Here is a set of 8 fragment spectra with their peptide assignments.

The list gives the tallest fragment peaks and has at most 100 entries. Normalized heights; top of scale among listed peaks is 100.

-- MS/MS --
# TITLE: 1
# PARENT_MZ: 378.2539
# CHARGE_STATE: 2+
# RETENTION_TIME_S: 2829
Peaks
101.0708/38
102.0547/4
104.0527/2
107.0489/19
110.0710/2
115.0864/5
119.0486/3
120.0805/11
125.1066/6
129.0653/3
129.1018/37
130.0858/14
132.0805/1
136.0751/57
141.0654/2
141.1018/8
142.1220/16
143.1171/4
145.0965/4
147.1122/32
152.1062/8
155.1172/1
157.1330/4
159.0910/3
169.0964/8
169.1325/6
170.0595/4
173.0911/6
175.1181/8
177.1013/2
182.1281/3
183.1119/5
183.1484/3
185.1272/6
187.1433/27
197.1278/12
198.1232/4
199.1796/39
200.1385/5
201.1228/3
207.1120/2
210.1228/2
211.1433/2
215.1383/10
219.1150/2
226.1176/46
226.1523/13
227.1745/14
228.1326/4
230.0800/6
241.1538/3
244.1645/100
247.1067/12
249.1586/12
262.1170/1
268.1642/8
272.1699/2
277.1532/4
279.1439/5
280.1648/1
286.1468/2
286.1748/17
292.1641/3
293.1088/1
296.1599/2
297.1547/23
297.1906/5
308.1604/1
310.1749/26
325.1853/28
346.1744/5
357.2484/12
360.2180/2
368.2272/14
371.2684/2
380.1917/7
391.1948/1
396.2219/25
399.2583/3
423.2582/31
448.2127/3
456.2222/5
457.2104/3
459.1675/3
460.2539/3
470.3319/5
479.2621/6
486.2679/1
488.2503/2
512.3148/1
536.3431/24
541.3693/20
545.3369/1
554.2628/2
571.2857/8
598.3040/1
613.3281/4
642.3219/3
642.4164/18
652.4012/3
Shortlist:
- LTAIIPK: 95%
- LTALLPK: 5%
The sequence fits with Ile and with Leu.
Elemental formula: C36H66N8O9; Monoisotopic mass: 754.4953 Da; Precursor error: -2.7 ppm; Measured neutral mass: 754.493 Da; Stretches of unproven order: none
What each peak is for the first candidate:
mz,ion
129.1018,y1-H2O
130.0858,y1-NH3
147.1122,y1
187.1433,a2
197.1278,b2-H2O
215.1383,b2
226.1523,y2-H2O
244.1645,y2
268.1642,b3-H2O
286.1748,b3
357.2484,y3
399.2583,b4
470.3319,y4
541.3693,y5
642.4164,y6

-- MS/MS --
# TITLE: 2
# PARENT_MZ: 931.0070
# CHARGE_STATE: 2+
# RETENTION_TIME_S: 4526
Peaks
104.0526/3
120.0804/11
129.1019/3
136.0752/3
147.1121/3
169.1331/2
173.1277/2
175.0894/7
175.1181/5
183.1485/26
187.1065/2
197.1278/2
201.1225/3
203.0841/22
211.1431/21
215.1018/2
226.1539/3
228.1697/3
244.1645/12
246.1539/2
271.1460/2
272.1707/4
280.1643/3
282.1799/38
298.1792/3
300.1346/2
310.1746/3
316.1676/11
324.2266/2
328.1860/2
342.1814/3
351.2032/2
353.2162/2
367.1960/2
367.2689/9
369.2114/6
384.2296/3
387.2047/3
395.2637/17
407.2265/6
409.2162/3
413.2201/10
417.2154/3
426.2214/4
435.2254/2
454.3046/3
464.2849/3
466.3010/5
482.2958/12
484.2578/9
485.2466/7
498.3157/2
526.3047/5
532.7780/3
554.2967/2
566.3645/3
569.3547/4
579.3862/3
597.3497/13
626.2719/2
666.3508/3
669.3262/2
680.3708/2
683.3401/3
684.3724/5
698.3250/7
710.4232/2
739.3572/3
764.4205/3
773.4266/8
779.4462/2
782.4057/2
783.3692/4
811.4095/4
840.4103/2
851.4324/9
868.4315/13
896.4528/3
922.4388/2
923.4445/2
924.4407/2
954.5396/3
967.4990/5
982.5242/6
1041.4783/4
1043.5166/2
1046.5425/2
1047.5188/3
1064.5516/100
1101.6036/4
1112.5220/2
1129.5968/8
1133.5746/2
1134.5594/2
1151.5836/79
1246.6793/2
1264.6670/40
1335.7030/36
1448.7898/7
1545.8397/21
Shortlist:
- MALPIALSPVGLTGMYAR: 99%
Elemental formula: C84H141N21O22S2; Monoisotopic mass: 1860.0001 Da; Precursor error: -0.4 ppm; From protein: L-lactate dehydrogenase (lldD, Q9KKW6); Location: 69-86; Measured neutral mass: 1859.999 Da; Stretches of unproven order: M1-A2, T13-M15
What each peak is:
mz,ion
104.0526,imm. M
136.0752,imm. Y
169.1331,int(PV-CO)
173.1277,int(LS-CO)
175.0894,a2
175.1181,y1
183.1485,int(LP-CO)
197.1278,int(PV)
201.1225,int(LS)
203.0841,b2
211.1431,int(LP)
246.1539,y2
282.1799,int(ALP)
316.1676,b3
324.2266,int(LPI)
369.2114,int(ALSP)
395.2637,int(ALPI)
409.2162,y3
413.2201,b4
482.2958,int(PIALS)
484.2578,y9++
526.3047,b5
532.7780,y10++
698.3250,y6
710.4232,b7
764.4205,y15-H2O++
773.4266,y15++
779.4462,b8-H2O
811.4095,y7
868.4315,y8
967.4990,y9
1046.5425,y10-H2O
1047.5188,y10-NH3
1064.5516,y10
1133.5746,y11-H2O
1134.5594,y11-NH3
1151.5836,y11
1264.6670,y12
1335.7030,y13
1448.7898,y14
1545.8397,y15

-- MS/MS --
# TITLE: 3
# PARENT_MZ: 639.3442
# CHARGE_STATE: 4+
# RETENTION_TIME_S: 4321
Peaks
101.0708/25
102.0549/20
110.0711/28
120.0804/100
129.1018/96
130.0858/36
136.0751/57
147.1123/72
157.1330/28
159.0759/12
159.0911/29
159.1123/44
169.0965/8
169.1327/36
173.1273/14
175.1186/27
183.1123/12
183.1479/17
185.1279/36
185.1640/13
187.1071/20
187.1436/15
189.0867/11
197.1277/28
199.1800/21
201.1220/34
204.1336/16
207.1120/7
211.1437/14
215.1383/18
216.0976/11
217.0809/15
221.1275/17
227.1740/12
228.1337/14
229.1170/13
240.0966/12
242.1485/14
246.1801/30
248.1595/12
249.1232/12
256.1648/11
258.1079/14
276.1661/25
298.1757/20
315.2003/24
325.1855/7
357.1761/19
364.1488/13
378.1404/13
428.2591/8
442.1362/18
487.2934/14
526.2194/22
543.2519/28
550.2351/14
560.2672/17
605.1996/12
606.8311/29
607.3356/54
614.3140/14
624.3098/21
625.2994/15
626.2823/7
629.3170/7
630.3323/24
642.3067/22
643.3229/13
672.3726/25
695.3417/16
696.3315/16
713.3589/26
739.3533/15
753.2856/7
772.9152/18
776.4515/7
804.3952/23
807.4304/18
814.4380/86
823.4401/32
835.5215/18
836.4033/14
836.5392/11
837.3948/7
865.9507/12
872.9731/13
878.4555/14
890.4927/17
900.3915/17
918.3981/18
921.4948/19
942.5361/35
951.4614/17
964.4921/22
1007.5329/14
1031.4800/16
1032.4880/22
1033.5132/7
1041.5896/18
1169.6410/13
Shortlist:
- QQASGAVAPVTFDIQVKPQALETR: 99%
Elemental formula: C112H184N32O36; Monoisotopic mass: 2553.3551 Da; Precursor error: -2.9 ppm; From protein: Iron-sulfur cluster carrier protein (VC_1037, Q9KT68); Location: 87-110; Measured neutral mass: 2553.348 Da; Stretches of unproven order: Q1-A6, V7-A8, F12-D13, P18-E22
What each peak is:
mz,ion
101.0708,a1
102.0549,imm. E
120.0804,imm. F
175.1186,y1
216.0976,int(ASG)
228.1337,int(GAV)
240.0966,b2-NH3
242.1485,int(AVA)
276.1661,y2
298.1757,int(PVT)
357.1761,int(DIQ)
364.1488,int(TFD)
428.2591,y11+++
526.2194,b6-NH3
543.2519,b6
560.2672,int(PVTFD)
624.3098,b7-H2O
625.2994,b7-NH3
695.3417,b8-H2O
696.3315,b8-NH3
713.3589,b8
772.9152,y13++
814.4380,y7
823.4401,y14++
872.9731,y15++
921.4948,y16++
942.5361,y8
1041.5896,y9
1169.6410,y10

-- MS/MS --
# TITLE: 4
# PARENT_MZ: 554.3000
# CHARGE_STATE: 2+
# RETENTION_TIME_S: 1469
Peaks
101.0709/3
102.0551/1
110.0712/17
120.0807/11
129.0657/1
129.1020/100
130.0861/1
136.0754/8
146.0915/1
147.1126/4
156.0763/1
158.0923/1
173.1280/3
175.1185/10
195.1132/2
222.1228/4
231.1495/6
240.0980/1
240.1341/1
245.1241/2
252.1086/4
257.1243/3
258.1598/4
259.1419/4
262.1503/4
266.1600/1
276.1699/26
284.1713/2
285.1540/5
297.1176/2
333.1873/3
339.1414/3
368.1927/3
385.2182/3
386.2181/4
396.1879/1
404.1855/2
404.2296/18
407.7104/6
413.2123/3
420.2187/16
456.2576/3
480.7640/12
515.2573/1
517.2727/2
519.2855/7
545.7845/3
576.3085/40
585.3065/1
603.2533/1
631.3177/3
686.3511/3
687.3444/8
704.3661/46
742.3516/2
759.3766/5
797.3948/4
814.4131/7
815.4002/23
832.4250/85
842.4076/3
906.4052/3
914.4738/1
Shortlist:
- FKQQGVSASR: 99%
Elemental formula: C47H78N16O15; Monoisotopic mass: 1106.5833 Da; Precursor error: +2.0 ppm; From protein: Protease, insulinase family/protease, insulinase family (VC_0554, Q9KUG7); Location: 381-390; Measured neutral mass: 1106.585 Da; Stretches of unproven order: none
What each peak is:
mz,ion
101.0709,imm. Q
120.0807,imm. F
158.0923,y1-NH3
175.1185,y1
245.1241,y2-NH3
257.1243,int(QQ)
258.1598,b2-H2O
259.1419,b2-NH3
262.1503,y2
276.1699,b2
285.1540,int(QGV)
333.1873,y3
385.2182,int(KQQ)
386.2181,b3-H2O
404.2296,b3
407.7104,y8-H2O++
413.2123,int(QQGV)
420.2187,y4
480.7640,y9++
515.2573,b4-NH3
519.2855,y5
545.7845,parent-NH3++
576.3085,y6
686.3511,y7-H2O
687.3444,y7-NH3
704.3661,y7
814.4131,y8-H2O
815.4002,y8-NH3
832.4250,y8

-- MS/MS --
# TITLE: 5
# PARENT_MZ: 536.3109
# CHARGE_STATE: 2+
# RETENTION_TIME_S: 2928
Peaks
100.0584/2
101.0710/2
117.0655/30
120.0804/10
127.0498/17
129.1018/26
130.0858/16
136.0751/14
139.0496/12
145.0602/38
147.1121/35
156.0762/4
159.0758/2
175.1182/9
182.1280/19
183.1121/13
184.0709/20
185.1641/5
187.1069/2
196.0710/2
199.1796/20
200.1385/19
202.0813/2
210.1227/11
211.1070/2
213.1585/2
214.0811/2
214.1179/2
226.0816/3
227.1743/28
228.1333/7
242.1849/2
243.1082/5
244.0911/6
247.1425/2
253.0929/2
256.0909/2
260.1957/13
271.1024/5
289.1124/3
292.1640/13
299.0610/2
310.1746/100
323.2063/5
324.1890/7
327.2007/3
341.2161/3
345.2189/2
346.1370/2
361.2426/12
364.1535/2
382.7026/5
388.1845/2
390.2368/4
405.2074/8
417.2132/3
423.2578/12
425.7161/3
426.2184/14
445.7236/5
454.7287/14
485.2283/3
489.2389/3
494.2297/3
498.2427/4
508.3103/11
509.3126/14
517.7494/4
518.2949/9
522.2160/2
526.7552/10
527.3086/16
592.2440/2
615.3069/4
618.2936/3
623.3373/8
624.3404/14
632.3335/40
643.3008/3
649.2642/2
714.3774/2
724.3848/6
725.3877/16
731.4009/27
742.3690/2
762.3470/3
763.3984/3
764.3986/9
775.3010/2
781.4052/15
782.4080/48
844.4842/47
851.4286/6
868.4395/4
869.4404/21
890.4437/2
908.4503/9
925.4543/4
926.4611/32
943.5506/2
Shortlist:
- QVLVNITER: 99%
Elemental formula: C46H82N14O15; Monoisotopic mass: 1070.6084 Da; Precursor error: -1.1 ppm; From protein: Ribosomal RNA small subunit methyltransferase E (VC_0469, Q9KUP6); Location: 61-69; Measured neutral mass: 1070.607 Da; Stretches of unproven order: T7-E8
What each peak is:
mz,ion
101.0710,a1
175.1182,y1
200.1385,a2
210.1227,b2-H2O
211.1070,b2-NH3
228.1333,b2
323.2063,b3-H2O
324.1890,b3-NH3
327.2007,int(LVN)
341.2161,b3
388.1845,y3-NH3
405.2074,y3
423.2578,b4-NH3
518.2949,y4
527.3086,parent-H2O++
615.3069,y5-NH3
632.3335,y5
714.3774,y6-NH3
731.4009,y6
844.4842,y7
943.5506,y8

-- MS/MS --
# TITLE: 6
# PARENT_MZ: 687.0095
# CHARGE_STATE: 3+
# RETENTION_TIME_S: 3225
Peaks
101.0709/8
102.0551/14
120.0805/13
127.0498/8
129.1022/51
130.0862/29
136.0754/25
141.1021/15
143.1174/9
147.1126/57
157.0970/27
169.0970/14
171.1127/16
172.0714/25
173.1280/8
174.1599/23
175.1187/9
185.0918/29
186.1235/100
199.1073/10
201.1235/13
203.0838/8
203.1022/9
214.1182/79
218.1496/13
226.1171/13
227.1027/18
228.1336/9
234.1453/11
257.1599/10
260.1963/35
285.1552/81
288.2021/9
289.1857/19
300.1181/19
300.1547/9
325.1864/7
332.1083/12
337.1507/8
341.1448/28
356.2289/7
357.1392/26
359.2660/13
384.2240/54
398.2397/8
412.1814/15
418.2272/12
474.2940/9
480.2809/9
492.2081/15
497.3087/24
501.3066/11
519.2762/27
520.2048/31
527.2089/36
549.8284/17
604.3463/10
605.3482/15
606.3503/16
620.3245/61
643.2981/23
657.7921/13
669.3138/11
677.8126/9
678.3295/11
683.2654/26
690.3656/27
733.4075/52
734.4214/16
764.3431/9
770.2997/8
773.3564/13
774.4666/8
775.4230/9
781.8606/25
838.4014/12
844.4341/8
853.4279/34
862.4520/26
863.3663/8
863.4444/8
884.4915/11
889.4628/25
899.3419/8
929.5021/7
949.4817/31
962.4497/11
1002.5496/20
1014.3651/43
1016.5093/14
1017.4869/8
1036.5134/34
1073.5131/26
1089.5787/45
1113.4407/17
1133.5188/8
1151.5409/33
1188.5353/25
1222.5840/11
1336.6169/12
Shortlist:
- NVAVLPENADSSELTTEAAK: 99%
Elemental formula: C86H143N23O35; Monoisotopic mass: 2058.0117 Da; Precursor error: -2.4 ppm; From protein: Protein HflC (hflC, Q9KV08); Location: 145-164; Measured neutral mass: 2058.007 Da; Stretches of unproven order: N1-V2, P6-E7
What each peak is:
mz,ion
102.0551,imm. E
129.1022,y1-H2O
130.0862,y1-NH3
143.1174,int(VA-CO)
147.1126,y1
171.1127,int(VA)
185.0918,int(TT-H2O)
186.1235,a2
199.1073,int(PE-CO)
201.1235,y2-NH3
203.1022,int(TT)
214.1182,b2
218.1496,y2
227.1027,int(PE)
257.1599,a3
285.1552,b3
289.1857,y3
341.1448,int(PEN)
356.2289,a4
384.2240,b4
412.1814,int(PENA)
418.2272,y4
480.2809,b5-NH3
497.3087,b5
519.2762,y5
527.2089,int(PENAD)
620.3245,y6
733.4075,y7
781.8606,y15++
838.4014,y16++
844.4341,y8-H2O
862.4520,y8
949.4817,y9
1036.5134,y10
1151.5409,y11
1222.5840,y12
1336.6169,y13

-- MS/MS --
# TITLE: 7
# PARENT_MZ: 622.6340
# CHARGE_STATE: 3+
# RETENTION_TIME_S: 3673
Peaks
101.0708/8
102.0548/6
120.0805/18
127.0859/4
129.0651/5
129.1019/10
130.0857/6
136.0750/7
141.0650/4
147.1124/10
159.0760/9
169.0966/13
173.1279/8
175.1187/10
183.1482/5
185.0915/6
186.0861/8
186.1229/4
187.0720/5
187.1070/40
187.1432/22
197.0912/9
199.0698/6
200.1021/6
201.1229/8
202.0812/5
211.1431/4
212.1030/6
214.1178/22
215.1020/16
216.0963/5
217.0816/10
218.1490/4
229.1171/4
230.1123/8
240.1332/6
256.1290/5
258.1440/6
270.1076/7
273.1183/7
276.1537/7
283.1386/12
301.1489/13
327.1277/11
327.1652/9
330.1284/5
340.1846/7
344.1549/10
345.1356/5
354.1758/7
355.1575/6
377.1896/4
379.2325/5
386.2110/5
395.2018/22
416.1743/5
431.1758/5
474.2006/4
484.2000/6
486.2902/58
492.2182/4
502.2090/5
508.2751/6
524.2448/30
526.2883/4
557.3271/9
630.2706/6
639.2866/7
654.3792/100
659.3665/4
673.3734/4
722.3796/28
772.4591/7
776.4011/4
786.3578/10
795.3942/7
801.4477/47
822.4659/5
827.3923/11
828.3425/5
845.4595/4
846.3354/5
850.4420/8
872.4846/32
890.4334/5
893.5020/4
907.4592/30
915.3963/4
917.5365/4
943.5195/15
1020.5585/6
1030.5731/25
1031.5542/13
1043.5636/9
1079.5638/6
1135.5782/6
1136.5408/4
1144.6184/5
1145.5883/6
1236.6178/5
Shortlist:
- DVDTAQTDIGQVVEGYR: 99%
Elemental formula: C78H124N22O31; Monoisotopic mass: 1864.8803 Da; Precursor error: -0.1 ppm; From protein: Glycerol-3-phosphate dehydrogenase [NAD(P)+] (gpsA, Q9KNT0); Location: 280-296; Measured neutral mass: 1864.880 Da; Stretches of unproven order: D1-V2, D8-I9, G15-Y16
What each peak is:
mz,ion
101.0708,imm. Q
102.0548,imm. E
136.0750,imm. Y
175.1187,y1
187.1070,a2
197.0912,b2-H2O
215.1020,b2
283.1386,int(TAQ-H2O)
301.1489,int(TAQ)
330.1284,b3
377.1896,y3-H2O
395.2018,y3
416.1743,int(DTAQ)
431.1758,b4
484.2000,b5-H2O
502.2090,b5
524.2448,y4
630.2706,b6
722.3796,y6
828.3425,b8-H2O
850.4420,y7
890.4334,y8-NH3
907.4592,y8
1135.5782,y10
1236.6178,y11

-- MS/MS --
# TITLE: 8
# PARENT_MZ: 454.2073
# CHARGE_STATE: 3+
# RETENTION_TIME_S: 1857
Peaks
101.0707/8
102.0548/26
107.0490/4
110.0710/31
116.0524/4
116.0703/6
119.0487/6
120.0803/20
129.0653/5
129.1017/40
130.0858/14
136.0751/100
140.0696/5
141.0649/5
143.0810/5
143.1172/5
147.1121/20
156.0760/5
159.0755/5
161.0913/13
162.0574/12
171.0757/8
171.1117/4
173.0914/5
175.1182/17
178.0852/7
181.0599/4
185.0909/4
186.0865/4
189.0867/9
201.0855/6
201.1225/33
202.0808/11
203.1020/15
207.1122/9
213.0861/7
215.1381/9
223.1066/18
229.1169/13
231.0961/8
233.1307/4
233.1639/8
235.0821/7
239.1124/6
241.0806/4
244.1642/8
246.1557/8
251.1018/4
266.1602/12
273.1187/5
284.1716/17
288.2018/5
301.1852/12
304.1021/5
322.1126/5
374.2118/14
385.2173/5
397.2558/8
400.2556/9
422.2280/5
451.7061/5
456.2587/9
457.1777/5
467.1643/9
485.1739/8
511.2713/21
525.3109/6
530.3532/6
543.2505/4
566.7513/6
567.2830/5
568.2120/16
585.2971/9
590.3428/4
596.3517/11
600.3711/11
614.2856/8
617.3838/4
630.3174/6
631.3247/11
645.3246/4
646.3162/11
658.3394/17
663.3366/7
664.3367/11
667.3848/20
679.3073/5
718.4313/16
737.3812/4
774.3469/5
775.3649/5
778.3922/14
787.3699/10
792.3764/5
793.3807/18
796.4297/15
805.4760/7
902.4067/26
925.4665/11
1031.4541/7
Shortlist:
- VETEDEFHQAR: 99%
Elemental formula: C57H85N17O22; Monoisotopic mass: 1359.6055 Da; Precursor error: -4.0 ppm; From protein: Cyclic di-GMP phosphodiesterase CdgJ (cdgJ, Q9KVK6); Location: 193-203; Measured neutral mass: 1359.600 Da; Stretches of unproven order: V1-E2, D5-E6
What each peak is:
mz,ion
101.0707,imm. Q
102.0548,imm. E
110.0710,imm. H
120.0803,imm. F
175.1182,y1
201.1225,a2
229.1169,b2
246.1557,y2
374.2118,y3
451.7061,y7++
511.2713,y4
566.7513,y9++
658.3394,y5
902.4067,y7
1031.4541,y8

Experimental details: The specimen is from Vibrio cholerae O1 biovar El Tor str. N16961. Co-immunoprecipitation proteomics to identify proteins binding the small protein VcdP in Vibrio cholerae. Wild-type cells carrying an empty vector control or a SPA-tagged VcdP over-expression plasmid were pulled down with anti-FLAG antibody, in three replicates each. Recorded for this sample: material: cell lysate immunoprecipitate; genotype: wild type with SPA-tagged vcdP over-expression plasmid; treatment: anti-FLAG pull-down; medium: LB; time: mid-log phase. Proteins were proteolysed with trypsin. Note that the data were acquired on Q Exactive Plus with HCD fragmentation.